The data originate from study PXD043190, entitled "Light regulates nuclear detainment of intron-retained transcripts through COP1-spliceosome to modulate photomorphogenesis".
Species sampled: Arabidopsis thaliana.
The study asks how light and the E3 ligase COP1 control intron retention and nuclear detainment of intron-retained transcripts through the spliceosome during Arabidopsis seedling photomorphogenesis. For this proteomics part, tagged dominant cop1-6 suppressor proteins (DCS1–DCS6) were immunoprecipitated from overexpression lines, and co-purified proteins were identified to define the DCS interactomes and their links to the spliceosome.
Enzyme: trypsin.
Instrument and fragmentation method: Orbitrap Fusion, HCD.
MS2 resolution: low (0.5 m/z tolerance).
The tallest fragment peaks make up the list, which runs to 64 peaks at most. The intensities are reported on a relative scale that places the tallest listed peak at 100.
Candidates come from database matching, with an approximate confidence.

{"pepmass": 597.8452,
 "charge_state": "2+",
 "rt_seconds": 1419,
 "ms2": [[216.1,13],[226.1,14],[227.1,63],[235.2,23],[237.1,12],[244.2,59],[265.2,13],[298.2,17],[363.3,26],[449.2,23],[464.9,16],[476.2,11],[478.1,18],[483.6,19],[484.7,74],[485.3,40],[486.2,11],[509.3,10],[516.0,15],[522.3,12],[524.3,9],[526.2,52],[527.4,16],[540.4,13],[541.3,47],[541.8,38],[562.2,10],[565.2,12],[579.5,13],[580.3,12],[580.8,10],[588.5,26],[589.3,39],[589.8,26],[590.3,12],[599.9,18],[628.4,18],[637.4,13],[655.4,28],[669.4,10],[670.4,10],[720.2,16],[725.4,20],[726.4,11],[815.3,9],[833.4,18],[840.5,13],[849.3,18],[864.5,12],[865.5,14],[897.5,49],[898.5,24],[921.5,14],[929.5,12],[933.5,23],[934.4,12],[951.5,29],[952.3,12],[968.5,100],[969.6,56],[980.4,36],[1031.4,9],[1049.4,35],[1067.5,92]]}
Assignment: ILAGGKEPANPK - 0.99
Modified residues: none
Elemental formula: C53H91N15O16
Calculated monoisotopic mass: 1193.6768 Da
Precursor error: -0.8 ppm
Share of listed intensity explained: 50%
Backbone bonds with an ion: 7 of 11
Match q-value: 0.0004
Residues whose order the peaks leave open: G5-K6, P8-N10, P11-K12
Peak annotations: y10 = 968.5; y10(2+) = 484.7; b2 = 227.1; y2 = 244.2; y10 isotope = 969.6; y5 = 526.2; y9 = 897.5; y11(2+) = 541.3; precursor-H2O(2+) = 589.3; b10 = 951.5; y6 = 655.4; y9 isotope = 898.5; y9(2+) = 449.2; b10-H2O = 933.5; b3 = 298.2; y5 isotope = 527.4; b6 = 540.4; y8 = 840.5; b6-H2O = 522.3; b10-H2O isotope = 934.4; b7 = 669.4; y5-NH3 = 509.3